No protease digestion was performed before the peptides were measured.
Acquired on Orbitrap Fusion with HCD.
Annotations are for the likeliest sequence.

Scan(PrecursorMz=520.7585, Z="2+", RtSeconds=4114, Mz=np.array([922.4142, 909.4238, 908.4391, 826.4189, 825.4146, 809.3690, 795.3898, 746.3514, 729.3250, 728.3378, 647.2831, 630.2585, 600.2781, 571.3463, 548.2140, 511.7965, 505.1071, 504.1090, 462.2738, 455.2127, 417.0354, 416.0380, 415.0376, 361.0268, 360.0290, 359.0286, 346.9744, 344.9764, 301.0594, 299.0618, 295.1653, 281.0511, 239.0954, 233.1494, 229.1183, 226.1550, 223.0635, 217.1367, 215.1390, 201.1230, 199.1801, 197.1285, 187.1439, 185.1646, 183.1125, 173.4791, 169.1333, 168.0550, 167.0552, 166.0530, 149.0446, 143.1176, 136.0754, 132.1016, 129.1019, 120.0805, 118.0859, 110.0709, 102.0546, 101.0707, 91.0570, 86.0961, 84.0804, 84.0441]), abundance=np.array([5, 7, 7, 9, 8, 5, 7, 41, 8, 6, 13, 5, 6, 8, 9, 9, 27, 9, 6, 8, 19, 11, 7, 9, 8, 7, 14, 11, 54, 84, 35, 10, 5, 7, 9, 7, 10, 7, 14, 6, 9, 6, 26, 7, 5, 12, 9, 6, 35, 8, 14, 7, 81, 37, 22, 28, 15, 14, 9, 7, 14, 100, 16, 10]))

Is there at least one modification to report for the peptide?
Yes, it bears oxidation on M3.

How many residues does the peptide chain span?
Residues: 9.

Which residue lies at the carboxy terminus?
The residue is leucine or isoleucine (L/I).

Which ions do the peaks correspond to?
y1 +L: 132.1016
y2 +Y: 295.1653
y7: 825.4146
b5: 548.2140
b6 +V: 647.2831
b7 +V: 746.3514
b6-NH3: 630.2585
b7-H2O: 728.3378
b7-NH3: 729.3250
imm. Q-NH3: 84.0441
imm. L/I: 86.0961
imm. Q: 101.0707
imm. Y: 136.0754

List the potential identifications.
#1 SQM[Oxidation]NAVVYL (0.95)

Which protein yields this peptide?
Chromodomain-helicase-DNA-binding protein 1 (CHD1, O14646), residues 554 to 562.

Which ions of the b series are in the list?
b5, b6 and b7.

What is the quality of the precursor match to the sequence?
theoretical_mz=520.7577; error=+1.6 ppm.